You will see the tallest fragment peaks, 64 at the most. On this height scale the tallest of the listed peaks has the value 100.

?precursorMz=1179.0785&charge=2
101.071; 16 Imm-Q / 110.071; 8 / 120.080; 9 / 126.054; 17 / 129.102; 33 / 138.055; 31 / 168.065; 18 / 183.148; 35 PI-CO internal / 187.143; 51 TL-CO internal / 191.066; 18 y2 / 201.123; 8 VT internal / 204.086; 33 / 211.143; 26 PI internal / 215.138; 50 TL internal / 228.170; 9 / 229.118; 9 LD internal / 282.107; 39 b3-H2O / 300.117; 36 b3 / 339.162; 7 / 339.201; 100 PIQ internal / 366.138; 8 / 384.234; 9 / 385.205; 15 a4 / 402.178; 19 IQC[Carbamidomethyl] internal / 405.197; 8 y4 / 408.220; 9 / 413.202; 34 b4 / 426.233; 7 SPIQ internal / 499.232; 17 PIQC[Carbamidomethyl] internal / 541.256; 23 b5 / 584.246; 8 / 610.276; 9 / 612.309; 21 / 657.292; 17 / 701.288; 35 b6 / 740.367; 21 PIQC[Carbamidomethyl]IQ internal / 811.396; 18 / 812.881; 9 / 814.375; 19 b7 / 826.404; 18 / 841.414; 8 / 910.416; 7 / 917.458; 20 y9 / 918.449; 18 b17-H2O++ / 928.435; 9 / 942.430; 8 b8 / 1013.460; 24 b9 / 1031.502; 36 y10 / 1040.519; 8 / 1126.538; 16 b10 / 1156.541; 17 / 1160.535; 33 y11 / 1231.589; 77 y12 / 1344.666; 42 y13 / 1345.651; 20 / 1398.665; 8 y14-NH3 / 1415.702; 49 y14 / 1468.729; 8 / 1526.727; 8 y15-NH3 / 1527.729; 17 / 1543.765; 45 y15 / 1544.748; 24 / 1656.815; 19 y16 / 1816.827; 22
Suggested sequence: DSPIQC[Carbamidomethyl]IQAIAENRADAVTLDG [99%]
Mods: carbamidomethylation on C6 | Formula: C97H161N29O37S | Calculated monoisotopic mass: 2356.1329 Da | Taxon: Homo sapiens | Neutral mass: 2356.142 Da | Residues whose order the peaks leave open: D1-P3, R14-V18, T19-L20, D21-G22

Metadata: Organism: Homo sapiens. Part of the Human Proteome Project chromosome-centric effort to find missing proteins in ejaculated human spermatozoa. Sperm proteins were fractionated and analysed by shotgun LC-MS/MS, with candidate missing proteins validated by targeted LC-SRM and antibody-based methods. Conditions of this sample: material: ejaculated spermatozoa. Which fragmentation method? HCD.